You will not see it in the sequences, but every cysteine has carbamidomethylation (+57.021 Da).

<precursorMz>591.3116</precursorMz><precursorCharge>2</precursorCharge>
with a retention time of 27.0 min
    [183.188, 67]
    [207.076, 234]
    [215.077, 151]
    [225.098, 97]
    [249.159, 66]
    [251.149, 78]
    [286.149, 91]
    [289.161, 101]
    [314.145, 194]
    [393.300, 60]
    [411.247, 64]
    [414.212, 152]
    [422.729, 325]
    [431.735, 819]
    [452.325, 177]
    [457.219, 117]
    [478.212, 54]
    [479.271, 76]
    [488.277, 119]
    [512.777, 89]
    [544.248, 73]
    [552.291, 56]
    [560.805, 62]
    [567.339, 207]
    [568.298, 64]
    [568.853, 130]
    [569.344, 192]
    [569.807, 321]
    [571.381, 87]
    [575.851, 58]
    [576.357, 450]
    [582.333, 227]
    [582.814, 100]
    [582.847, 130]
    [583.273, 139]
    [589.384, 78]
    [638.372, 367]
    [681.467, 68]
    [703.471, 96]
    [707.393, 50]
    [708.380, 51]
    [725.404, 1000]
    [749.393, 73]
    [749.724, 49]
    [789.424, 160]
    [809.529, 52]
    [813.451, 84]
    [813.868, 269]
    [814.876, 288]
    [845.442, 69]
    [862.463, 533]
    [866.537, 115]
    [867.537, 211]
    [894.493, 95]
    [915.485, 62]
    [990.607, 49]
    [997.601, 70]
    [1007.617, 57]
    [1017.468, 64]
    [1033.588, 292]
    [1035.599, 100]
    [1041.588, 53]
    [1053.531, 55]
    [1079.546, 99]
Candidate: [Carbamyl]-YIHSAGVVHR
Est. probability: 0.99
Molecular formula: C52H80N18O14
Matched intensity: 43%
From protein: Mitogen-activated protein kinase 13 (MAPK13, O15264)
Position in protein: 140-149
Taxon: Homo sapiens
Fragment matches: 725.40 y7 | 431.74 y8++ | 862.46 y8 | 638.37 y6 | 422.73 y8-H2O++ | 207.08 b1 | 567.34 y5 | 488.28 y9++ | 457.22 b3 | 225.10 HS internal | 251.15 IH internal | 479.27 y9-H2O++ | 544.25 b4 | 845.44 y8-NH3 | 411.25 y3 | 708.38 y7-NH3 | 707.39 y7-H2O

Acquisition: Material from Homo sapiens was analysed. The sample: strain: BT-474; material: cultured breast cancer cells; extract: full proteome, hydrophilic strong anion exchange fractionation; fraction: 2. Proteins were subjected to digestion with trypsin. Fragmentation | HCD.